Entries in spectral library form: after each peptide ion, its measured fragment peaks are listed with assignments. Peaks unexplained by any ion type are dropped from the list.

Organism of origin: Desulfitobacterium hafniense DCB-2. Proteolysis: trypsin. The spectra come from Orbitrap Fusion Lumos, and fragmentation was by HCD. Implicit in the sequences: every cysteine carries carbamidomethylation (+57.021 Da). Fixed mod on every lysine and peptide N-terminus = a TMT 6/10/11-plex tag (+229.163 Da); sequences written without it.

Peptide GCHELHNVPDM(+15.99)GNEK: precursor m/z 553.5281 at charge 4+
102.056:44 [imm E];
110.072:343 [imm H];
213.089:159 [int. PD];
223.157:45 [int. LH-CO];
230.172:283 [whole tag];
251.152:53 [int. LH];
252.111:135 [int. HN];
292.647:108 [b3++];
351.181:59 [int. HNV];
357.169:303 [b4++];
359.845:117 [b7+++];
360.126:104 [int. PDM(+15.99)];
365.197:54 [int. LHN];
376.280:533 [y1+];
413.711:105 [b5++];
419.231:40 [a2+];
447.227:107 [b2+];
482.242:405 [b6++];
487.313:227 [y2-H2O+];
505.323:436 [y2+];
530.258:55 [b7-H2O++];
539.264:999 [b7++];
556.292:66 [a3+];
579.793:32 [b8-H2O++];
580.288:32 [b8-NH3++];
584.287:166 [b3+];
588.798:420 [b8++];
602.341:63 [y3-NH3+];
619.367:125 [y3+];
659.362:153 [y4-NH3+];
676.389:199 [y4+];
685.336:96 [a4+];
686.330:55 [b10-NH3++];
694.839:183 [b10++];
713.330:417 [b4+];
798.420:77 [a5+];
826.415:466 [b5+];
874.455:33 [y6-CH4SO+];
963.474:55 [b6+];
1077.519:60 [b7+];
1176.586:44 [b8+]
Assignment confidence: 0.99

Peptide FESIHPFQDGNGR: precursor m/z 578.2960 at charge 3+
110.072:980 [imm H];
120.082:102 [imm F];
158.094:80 [y1-NH3+];
175.120:93 [y1+];
215.116:23 [y2-NH3+];
217.135:331 [int. PF-CO];
230.172:225 [whole tag];
232.142:24 [y2+];
235.121:52 [int. HP];
245.130:105 [int. PF];
276.137:27 [int. FQ];
329.160:43 [y3-NH3+];
349.247:48 [a1+];
373.190:51 [int. PFQ];
377.242:113 [b1+];
386.182:44 [y4-NH3+];
391.165:24 [int. FQD];
403.208:591 [y4+];
422.235:56 [b5++];
445.713:55 [y8++];
478.290:59 [a2+];
488.218:45 [int. PFQD];
501.209:25 [y5-NH3+];
505.238:35 [y9-H2O++];
506.286:356 [b2+];
518.236:163 [y5+];
565.323:155 [a3+];
575.307:134 [b3-H2O+];
593.318:999 [b3+];
628.284:47 [y6-H2O+];
629.269:113 [y6-NH3+];
646.295:325 [y6+];
678.408:327 [a4+];
688.392:123 [b4-H2O+];
706.403:551 [b4+];
793.364:365 [y7+];
815.467:100 [a5+];
843.462:115 [b5+];
872.407:20 [y8-H2O+];
873.395:40 [y8-NH3+];
874.393:40 [y8-NH3+ isotope];
890.417:527 [y8+];
1027.477:26 [y9+];
1028.478:28 [y9+ isotope]
Assignment confidence: 0.99

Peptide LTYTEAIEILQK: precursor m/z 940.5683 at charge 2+
230.172:999 [whole tag];
237.125:27 [int. TY-CO];
243.136:41 [int. IE];
265.120:34 [int. TY];
302.137:52 [int. TEA];
314.173:39 [int. EAI];
315.262:237 [a1+];
343.257:333 [b1+];
376.279:303 [y1+];
416.310:51 [a2+];
426.295:44 [b2-H2O+];
444.306:264 [b2+];
487.312:55 [y2-NH3+];
504.339:258 [y2+];
579.375:92 [a3+];
589.360:41 [b3-H2O+];
607.370:154 [b3+];
617.423:243 [y3+];
680.424:43 [a4+];
690.408:31 [b4-H2O+];
708.419:138 [b4+];
730.508:138 [y4+];
809.467:88 [a5+];
819.452:50 [b5-H2O+];
837.462:336 [b5+];
859.552:140 [y5+];
880.505:42 [a6+];
908.500:387 [b6+];
972.636:69 [y6+];
973.639:71 [y6+ isotope];
993.590:37 [a7+];
994.592:41 [a7+ isotope];
1021.585:193 [b7+];
1022.588:230 [b7+ isotope];
1043.674:71 [y7+];
1122.633:31 [a8+];
1123.635:40 [a8+ isotope];
1150.628:307 [b8+];
1172.718:46 [y8+];
1173.720:59 [y8+ isotope];
1263.713:85 [b9+];
1273.764:40 [y9+]
Assignment confidence: 0.99